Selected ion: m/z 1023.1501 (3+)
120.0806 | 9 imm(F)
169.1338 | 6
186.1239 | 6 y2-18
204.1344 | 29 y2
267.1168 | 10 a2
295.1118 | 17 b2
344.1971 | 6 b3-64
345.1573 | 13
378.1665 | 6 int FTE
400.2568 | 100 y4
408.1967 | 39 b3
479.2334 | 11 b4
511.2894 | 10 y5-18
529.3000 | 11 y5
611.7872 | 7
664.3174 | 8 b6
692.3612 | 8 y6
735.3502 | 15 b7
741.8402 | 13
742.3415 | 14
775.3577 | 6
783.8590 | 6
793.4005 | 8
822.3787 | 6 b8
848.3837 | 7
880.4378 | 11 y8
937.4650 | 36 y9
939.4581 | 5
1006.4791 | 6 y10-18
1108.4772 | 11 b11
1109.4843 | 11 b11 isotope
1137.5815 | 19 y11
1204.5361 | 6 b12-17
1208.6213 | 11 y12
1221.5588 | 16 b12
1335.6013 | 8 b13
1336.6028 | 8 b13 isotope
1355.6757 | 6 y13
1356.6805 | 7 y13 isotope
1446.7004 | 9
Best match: M[Oxidation]FIAGQASGDNINFTEFAISGSTYEPVGK (99%)
Modifications: oxidation on M1
Cleavages seen: 18 of 28
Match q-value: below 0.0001
Protein match: Calcium-transporting ATPase (sca-1, G5EEK8)
Protein's organism: Caenorhabditis elegans
Measured neutral mass: 3066.428 Da

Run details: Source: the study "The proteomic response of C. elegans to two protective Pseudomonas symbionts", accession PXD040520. This sample is of Caenorhabditis elegans origin. Proteins were digested with trypsin. Data were collected with HCD fragmentation on Orbitrap Fusion Lumos.